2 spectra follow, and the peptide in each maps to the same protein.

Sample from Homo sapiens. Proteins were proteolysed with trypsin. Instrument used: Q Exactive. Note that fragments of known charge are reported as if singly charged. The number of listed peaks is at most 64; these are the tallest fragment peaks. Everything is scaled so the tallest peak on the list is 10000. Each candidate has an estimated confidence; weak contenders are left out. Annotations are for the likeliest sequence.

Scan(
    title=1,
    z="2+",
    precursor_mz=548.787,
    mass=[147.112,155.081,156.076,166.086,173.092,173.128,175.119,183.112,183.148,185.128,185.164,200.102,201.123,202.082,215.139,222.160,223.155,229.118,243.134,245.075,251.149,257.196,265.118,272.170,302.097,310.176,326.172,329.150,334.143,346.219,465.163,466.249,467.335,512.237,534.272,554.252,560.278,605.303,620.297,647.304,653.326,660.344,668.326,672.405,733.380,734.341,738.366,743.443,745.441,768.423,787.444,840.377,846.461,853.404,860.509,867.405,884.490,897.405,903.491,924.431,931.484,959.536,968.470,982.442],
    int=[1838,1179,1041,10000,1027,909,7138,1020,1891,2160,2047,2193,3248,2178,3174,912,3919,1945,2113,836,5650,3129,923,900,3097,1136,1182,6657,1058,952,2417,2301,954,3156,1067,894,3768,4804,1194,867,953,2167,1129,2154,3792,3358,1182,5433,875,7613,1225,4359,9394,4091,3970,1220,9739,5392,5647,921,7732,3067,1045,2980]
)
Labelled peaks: {"166.086": "y1 +F", "329.150": "y2 +Y", "840.377": "y7", "968.470": "y8 +K", "257.196": "b2 +KK", "467.335": "b4 +PL", "768.423": "b7 +DGE", "931.484": "b8 +Y", "466.249": "b8++", "903.491": "a8", "302.097": "DGE internal", "326.172": "PLD internal", "465.163": "DGEY internal", "512.237": "PLDGE internal"}
Top hit: KKPLDGEYF
Estimated probability: 95%
Alternatives: none found

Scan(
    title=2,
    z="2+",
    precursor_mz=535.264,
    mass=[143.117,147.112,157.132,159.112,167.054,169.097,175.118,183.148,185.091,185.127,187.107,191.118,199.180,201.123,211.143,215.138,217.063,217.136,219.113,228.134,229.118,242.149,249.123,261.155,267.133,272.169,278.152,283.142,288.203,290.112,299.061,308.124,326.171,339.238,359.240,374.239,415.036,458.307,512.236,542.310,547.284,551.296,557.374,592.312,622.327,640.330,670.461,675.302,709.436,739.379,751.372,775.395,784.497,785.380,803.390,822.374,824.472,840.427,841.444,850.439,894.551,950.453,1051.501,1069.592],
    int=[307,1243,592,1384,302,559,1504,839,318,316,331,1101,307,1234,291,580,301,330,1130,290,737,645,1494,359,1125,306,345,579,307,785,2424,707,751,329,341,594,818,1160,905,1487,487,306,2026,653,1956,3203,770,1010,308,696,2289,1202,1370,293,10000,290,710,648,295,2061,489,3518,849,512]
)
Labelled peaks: {"267.133": "y2 +FT", "339.238": "b3 +KPL", "640.330": "b6 +DGE", "803.390": "b7 +Y", "950.453": "b8 +F", "249.123": "y2-H2O", "785.380": "b7-H2O", "775.395": "a7", "326.171": "PLD internal", "512.236": "PLDGE internal"}
Top hit: KPLDGEYFT
Estimated probability: 90%
Alternatives: none found

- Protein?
  Cellular tumor antigen p53 (TP53, P04637).

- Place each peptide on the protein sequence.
  KKPLDGEYF (320-328), KPLDGEYFT (321-329).

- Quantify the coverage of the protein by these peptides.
  Residue count: 10 covered of 393 total (3%).